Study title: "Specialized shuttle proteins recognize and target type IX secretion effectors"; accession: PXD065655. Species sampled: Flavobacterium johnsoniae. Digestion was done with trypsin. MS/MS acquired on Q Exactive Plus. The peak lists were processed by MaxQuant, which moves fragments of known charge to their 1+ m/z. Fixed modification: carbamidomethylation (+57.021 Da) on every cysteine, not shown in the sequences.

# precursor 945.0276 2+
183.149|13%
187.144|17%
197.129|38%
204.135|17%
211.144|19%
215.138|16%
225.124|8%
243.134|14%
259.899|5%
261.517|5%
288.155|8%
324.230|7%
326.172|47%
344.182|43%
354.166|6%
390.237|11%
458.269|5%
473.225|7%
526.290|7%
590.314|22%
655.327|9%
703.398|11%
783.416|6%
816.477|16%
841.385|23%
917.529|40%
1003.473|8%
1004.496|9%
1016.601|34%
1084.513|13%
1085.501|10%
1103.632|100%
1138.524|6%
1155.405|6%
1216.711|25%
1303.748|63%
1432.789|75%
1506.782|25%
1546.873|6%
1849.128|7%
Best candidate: unidentified